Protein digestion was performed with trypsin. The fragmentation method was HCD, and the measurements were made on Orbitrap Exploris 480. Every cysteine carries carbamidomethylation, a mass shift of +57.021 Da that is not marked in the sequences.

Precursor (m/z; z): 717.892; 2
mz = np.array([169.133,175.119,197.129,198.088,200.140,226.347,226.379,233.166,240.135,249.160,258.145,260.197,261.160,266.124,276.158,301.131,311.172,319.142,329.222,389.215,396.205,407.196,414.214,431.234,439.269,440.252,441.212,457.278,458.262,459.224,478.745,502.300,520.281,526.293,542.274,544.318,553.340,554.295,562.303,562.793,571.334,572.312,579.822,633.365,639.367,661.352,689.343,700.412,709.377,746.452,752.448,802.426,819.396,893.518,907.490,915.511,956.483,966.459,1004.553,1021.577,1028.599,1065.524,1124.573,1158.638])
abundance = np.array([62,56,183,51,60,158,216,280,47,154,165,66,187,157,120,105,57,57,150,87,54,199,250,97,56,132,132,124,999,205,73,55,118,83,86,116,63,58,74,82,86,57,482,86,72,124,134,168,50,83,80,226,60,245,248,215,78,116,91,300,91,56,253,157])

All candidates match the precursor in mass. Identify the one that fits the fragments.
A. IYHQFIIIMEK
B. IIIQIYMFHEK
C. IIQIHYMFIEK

A
Matched b and y ion counts: 17 for A, 2 for B and 2 for C.

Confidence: 99%
Peak labels:
276.16 y2
407.20 y3
520.28 y4
633.37 y5
746.45 y6
893.52 y7
1021.58 y8
1158.64 y9
579.82 y9++
661.35 y10++
414.21 b3
542.27 b4
689.34 b5
802.43 b6
915.51 b7
458.26 b7++
1028.60 b8
258.15 y2-H2O
1004.55 y8-NH3
396.21 b3-H2O
249.16 a2
709.38 prec-NH3++
233.17 internal-FI-CO
261.16 internal-FI
266.12 internal-HQ
301.13 internal-YH
502.30 internal-QFII